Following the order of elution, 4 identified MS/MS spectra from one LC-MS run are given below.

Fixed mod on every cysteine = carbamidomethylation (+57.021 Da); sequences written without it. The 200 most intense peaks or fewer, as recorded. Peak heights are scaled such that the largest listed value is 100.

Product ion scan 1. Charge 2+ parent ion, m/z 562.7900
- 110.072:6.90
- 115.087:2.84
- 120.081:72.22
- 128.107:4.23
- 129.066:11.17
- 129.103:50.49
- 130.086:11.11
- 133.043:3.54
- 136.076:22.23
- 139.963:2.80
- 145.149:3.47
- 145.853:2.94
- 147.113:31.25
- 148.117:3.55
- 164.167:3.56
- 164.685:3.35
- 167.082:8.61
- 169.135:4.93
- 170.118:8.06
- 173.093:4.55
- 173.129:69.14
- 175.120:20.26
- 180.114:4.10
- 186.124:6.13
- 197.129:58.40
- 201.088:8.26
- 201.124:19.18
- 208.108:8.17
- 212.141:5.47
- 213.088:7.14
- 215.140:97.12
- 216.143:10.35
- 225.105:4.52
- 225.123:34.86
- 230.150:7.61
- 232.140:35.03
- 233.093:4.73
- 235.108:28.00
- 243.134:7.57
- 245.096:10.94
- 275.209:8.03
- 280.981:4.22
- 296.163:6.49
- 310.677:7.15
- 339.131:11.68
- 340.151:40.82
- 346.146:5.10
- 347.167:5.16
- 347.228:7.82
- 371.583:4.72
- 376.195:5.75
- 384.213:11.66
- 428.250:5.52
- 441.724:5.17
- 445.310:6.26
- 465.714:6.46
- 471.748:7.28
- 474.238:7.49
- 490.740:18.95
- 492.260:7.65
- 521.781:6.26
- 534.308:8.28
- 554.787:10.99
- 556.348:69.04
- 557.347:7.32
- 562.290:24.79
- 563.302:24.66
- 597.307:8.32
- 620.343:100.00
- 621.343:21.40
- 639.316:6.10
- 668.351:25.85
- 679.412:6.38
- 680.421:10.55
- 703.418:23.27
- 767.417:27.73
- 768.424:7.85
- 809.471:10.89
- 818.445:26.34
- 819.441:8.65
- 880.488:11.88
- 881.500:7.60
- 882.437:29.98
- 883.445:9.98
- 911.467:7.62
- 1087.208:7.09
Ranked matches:
- EIDFPM[+15.9949]TKK, probability 0.95
Monoisotopic mass: 1123.5583 Da
Neutral mass: 1123.565 Da
Residues whose order the peaks leave open: E1-I2, P5-T7
Peak identities:
- y5, 620.343
- a2, 215.140
- imm F, 120.081
- y5-CH4SO, 556.348
- y1-H2O, 129.103
- b3-H2O, 340.151
- b2-H2O, 225.123
- y1, 147.113
- y7, 882.437
- y6, 767.417
- y7-CH4SO, 818.445
- y6-CH4SO, 703.418
- y5 isotope, 621.343
- y6^2+, 384.213
- y1-NH3, 130.086
- a2 isotope, 216.143
- y7 isotope, 883.445
- y7-CH4SO isotope, 819.441
- y2, 275.209
- y6 isotope, 768.424
- b2, 243.134
- internal PM[+15.9949]TK, 474.238
- y5-CH4SO isotope, 557.347
- y5^2+, 310.677
- y7^2+, 441.724
- internal PM[+15.9949]T, 346.146
- y1 isotope, 148.117

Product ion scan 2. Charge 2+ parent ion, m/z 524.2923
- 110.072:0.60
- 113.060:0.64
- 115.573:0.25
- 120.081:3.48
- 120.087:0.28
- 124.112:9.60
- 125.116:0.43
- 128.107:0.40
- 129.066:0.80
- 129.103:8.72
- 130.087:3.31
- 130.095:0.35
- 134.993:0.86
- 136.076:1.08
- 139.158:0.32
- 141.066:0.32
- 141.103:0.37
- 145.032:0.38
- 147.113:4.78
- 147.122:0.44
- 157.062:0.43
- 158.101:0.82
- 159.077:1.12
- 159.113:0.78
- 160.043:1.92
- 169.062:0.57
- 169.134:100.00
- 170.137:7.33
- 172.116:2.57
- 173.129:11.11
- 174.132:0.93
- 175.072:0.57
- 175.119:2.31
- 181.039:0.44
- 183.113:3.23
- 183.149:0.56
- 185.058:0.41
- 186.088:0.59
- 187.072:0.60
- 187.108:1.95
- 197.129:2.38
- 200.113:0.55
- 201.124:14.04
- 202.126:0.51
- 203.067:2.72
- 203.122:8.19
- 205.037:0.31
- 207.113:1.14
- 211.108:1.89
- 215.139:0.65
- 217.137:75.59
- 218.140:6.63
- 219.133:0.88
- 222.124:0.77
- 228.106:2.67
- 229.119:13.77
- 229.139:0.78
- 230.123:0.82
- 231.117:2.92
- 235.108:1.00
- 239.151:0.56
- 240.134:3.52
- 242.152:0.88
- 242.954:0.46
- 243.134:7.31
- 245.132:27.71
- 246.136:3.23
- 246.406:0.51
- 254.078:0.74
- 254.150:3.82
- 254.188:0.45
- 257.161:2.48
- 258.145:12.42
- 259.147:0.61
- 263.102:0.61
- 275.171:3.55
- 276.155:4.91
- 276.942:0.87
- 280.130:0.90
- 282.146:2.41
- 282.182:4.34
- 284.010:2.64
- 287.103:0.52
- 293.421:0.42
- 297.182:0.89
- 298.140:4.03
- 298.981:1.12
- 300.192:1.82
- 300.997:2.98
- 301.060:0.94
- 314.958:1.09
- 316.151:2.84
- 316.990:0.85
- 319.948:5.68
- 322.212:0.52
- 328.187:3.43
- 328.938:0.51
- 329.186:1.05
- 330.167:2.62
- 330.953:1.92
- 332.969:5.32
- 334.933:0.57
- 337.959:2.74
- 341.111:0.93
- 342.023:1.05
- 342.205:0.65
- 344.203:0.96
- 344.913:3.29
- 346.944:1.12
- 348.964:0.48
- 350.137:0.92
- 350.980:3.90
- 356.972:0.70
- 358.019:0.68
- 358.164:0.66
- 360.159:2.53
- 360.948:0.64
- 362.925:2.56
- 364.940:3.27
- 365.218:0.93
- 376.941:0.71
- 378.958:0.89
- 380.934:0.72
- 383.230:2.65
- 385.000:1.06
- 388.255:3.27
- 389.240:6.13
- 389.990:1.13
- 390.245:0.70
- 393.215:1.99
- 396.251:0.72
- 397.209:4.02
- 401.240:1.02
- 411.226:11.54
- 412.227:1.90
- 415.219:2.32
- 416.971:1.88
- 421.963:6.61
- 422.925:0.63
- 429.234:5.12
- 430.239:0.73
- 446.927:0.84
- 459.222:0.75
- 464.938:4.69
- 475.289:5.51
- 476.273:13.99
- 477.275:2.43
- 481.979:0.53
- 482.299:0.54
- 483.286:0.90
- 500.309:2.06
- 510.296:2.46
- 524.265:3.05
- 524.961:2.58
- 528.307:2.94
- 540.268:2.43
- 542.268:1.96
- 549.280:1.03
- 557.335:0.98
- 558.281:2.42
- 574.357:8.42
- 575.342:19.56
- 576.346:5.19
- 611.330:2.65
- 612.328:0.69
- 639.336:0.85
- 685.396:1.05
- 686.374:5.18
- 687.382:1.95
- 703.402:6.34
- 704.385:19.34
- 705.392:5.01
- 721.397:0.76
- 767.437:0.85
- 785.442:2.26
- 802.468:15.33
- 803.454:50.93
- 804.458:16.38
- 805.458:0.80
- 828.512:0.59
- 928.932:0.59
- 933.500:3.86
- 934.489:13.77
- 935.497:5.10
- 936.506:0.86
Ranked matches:
- IMVEVSLQ[+0.9840]K, probability 0.99
Monoisotopic mass: 1046.5682 Da
Neutral mass: 1046.570 Da
Residues whose order the peaks leave open: none
Peak identities:
- a2, 217.137
- y7, 803.454
- b2, 245.132
- y5, 575.342
- y6, 704.385
- y7 isotope, 804.458
- y4, 476.273
- y8, 934.489
- y2-H2O, 258.145
- y1-H2O, 129.103
- a2 isotope, 218.140
- y3, 389.240
- y5 isotope, 576.346
- y6-H2O, 686.374
- internal EVSL, 429.234
- y8 isotope, 935.497
- y6 isotope, 705.392
- y2, 276.155
- y1, 147.113
- internal VSL-H2O, 282.182
- internal EVS-H2O, 298.140
- internal VEV, 328.187
- y1-NH3, 130.087
- b2 isotope, 246.136
- internal EVS, 316.151
- internal SLQ[+0.9840], 330.167
- internal MVE, 360.159
- y4 isotope, 477.275
- internal VEVS, 415.219
- y7-H2O, 785.442
- y6-H2O isotope, 687.382
- internal VSL, 300.192
- y5-H2O, 557.335
- b3, 344.203
- y8 2nd isotope, 936.506
- y7 2nd isotope, 805.458
- internal EVSL isotope, 430.239
- y3 isotope, 390.245
- y2-H2O isotope, 259.147

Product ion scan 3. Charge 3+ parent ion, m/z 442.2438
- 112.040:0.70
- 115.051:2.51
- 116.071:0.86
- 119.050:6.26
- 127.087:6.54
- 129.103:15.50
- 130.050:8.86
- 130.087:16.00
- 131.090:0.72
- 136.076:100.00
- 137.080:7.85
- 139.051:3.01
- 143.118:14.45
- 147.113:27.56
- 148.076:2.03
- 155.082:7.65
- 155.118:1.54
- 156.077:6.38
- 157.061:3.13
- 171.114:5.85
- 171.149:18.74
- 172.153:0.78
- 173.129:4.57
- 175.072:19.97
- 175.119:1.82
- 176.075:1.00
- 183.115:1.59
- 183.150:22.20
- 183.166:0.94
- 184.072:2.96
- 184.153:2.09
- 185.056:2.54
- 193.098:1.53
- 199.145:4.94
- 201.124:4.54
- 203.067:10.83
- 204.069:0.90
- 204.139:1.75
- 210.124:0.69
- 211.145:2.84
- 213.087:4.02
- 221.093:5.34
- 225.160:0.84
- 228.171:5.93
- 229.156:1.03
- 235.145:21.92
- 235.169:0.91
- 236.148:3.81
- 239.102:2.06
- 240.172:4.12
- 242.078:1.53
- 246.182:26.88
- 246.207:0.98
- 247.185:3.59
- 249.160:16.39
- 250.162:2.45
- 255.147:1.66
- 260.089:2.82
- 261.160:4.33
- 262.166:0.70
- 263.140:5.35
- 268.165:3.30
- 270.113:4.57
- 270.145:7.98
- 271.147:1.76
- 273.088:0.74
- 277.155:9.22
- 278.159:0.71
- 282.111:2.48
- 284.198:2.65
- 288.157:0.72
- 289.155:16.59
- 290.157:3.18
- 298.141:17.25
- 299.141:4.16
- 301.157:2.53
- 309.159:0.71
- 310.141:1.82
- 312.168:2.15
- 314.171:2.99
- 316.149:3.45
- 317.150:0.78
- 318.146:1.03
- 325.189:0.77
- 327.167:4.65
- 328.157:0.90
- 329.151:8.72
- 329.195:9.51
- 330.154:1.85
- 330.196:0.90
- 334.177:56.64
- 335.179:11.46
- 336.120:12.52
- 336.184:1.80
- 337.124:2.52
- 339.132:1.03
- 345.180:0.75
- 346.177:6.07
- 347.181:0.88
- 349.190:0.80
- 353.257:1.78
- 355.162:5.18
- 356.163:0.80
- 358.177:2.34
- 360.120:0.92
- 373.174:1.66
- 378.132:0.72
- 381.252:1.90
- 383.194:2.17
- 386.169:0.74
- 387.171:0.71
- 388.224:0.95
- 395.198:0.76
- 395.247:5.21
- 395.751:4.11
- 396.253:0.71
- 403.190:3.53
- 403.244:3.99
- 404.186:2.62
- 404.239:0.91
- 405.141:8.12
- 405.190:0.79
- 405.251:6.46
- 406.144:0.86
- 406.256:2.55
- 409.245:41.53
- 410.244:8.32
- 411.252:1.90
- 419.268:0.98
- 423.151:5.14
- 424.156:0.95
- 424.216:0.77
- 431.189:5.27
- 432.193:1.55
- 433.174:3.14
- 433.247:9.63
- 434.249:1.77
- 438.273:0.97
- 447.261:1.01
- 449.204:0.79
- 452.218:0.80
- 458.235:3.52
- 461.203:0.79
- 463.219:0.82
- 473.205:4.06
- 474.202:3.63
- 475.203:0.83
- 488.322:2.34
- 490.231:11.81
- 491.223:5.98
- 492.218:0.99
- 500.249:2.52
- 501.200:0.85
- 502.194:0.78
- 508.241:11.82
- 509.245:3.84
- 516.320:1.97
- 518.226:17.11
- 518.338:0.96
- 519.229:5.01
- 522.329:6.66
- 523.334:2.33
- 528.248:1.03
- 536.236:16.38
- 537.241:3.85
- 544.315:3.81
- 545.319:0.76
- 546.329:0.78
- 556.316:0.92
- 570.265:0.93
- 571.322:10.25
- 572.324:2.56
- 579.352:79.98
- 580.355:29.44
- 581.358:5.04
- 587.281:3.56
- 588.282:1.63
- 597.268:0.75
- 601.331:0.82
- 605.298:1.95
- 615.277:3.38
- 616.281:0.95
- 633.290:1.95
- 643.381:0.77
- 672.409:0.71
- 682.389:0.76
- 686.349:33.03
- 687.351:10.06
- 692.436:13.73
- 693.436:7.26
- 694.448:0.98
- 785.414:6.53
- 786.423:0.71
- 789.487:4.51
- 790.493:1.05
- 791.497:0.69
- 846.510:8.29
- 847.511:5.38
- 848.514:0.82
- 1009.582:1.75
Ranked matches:
- DSIYGPIGIYVK, probability 0.99
Monoisotopic mass: 1323.7075 Da
Neutral mass: 1323.710 Da
Residues whose order the peaks leave open: D1-S2
Peak identities:
- imm Y, 136.076
- y5, 579.352
- internal IYG, 334.177
- y3, 409.245
- y5 isotope, 580.355
- y1, 147.113
- y2, 246.182
- internal PI-CO, 183.150
- internal YV-CO, 235.145
- a2, 175.072
- b3-H2O, 298.141
- b5-H2O, 518.226
- internal IY-CO, 249.160
- b5, 536.236
- y1-NH3, 130.087
- y1-H2O, 129.103
- internal IG-CO, 143.118
- y6, 692.436
- a5, 508.241
- internal IYG isotope, 335.179
- b2, 203.067
- internal GIYV, 433.247
- internal IY, 277.155
- y8, 846.510
- imm Y isotope, 137.080
- internal GP, 155.082
- y6 isotope, 693.436
- y4, 522.329
- internal GP-CO, 127.087
- y2-H2O, 228.171
- internal IG, 171.114
- y8 isotope, 847.511
- internal YV, 263.140
- internal YG, 221.093
- y7^2+, 395.247
- y5 2nd isotope, 581.358
- b5-H2O isotope, 519.229
- internal SI-CO, 173.129
- internal SI, 201.124
- y7, 789.487
- b3-H2O isotope, 299.141
- y7^2+ isotope, 395.751
- b5 isotope, 537.241
- a5 isotope, 509.245
- internal PIGIY, 544.315
- internal YV-CO isotope, 236.148
- y2 isotope, 247.185
- b3, 316.149
- b6-H2O, 615.277
- internal GPI, 268.165
- internal PI, 211.145
- internal IGI, 284.198
- b2-H2O, 185.056
- internal IY-CO isotope, 250.162
- y4 isotope, 523.334
- internal PI-CO isotope, 184.153
- a6, 605.298
- b6, 633.290
- internal PIGI, 381.252
- internal IYG 2nd isotope, 336.184
- internal GIYV isotope, 434.249
- y9, 1009.582
- internal SI-H2O, 183.115
- internal YG-CO, 193.098
- y7 isotope, 790.493
- y2-NH3, 229.156
- internal YGP, 318.146
- internal IGIY, 447.261
- a2 isotope, 176.075
- b6-H2O isotope, 616.281
- b2 isotope, 204.069
- y8 2nd isotope, 848.514
- b4-H2O, 461.203
- b3 isotope, 317.150
- internal PIGIYV, 643.381
- internal GPIG, 325.189
- internal PIGIY isotope, 545.319
- y1-NH3 isotope, 131.090
- a3, 288.157
- y7^2+ 2nd isotope, 396.253
- internal IY isotope, 278.159
- y7 2nd isotope, 791.497

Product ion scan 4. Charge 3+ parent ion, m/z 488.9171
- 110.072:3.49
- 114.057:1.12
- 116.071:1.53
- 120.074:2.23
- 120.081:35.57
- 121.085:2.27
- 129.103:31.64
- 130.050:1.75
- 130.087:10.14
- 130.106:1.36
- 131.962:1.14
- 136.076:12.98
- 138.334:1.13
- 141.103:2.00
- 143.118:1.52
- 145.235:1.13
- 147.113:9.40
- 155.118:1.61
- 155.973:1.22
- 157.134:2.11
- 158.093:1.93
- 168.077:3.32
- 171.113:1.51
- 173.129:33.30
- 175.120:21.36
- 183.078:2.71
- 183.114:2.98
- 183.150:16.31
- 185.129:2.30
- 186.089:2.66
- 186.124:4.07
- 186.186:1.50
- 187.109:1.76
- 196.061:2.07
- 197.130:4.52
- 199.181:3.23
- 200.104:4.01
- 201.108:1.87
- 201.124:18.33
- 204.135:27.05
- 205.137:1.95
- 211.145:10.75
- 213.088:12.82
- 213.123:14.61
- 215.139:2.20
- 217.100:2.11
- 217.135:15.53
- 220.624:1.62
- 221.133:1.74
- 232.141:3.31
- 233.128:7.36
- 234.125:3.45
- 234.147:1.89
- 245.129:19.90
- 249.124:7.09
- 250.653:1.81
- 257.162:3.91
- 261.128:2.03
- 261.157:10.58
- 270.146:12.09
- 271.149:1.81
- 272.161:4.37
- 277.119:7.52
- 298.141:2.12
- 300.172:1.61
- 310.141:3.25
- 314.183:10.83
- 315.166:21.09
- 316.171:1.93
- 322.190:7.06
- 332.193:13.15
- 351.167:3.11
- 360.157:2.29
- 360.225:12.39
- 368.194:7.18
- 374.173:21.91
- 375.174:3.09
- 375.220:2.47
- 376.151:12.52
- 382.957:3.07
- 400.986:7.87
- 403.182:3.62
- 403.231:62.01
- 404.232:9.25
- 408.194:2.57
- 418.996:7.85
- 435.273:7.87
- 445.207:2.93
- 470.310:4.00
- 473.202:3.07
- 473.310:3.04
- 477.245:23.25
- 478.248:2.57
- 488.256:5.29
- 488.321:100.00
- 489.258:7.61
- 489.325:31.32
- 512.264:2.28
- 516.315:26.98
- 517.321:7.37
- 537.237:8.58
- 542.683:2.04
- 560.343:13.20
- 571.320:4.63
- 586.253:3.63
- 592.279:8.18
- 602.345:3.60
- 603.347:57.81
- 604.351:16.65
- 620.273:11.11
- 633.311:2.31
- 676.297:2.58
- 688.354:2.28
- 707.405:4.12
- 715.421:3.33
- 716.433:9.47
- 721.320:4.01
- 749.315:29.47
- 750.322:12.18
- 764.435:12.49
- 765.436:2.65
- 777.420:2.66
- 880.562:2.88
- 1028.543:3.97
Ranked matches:
- YPDPFEISLAQGK, probability 0.99
Monoisotopic mass: 1463.7296 Da
Neutral mass: 1463.729 Da
Residues whose order the peaks leave open: Y1-D3
Peak identities:
- y4, 403.231
- y6, 603.347
- imm F, 120.081
- y1-H2O, 129.103
- b6, 749.315
- y2, 204.135
- y5, 516.315
- internal PFE, 374.173
- y3-NH3, 315.166
- y6 isotope, 604.351
- y3, 332.193
- imm Y, 136.076
- b3, 376.151
- b6 isotope, 750.322
- b5, 620.273
- y3-H2O, 314.183
- y1-NH3, 130.087
- y7, 716.433
- y1, 147.113
- y4 isotope, 404.232
- a5, 592.279
- y5 isotope, 517.321
- a2, 233.128
- internal SLA, 272.161
- y2-H2O, 186.124
- a6, 721.320
- internal PDPFE, 586.253
- internal PDP, 310.141
- internal PFE isotope, 375.174
- b4, 473.202
- a4, 445.207
- internal DPF, 360.157
- imm F isotope, 121.085
- y2 isotope, 205.137
- y3-NH3 isotope, 316.171
- y2-NH3, 187.109
- y1-H2O isotope, 130.106

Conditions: Species of origin: Homo sapiens. The digesting enzyme was trypsin. The experiment used HCD for fragmentation.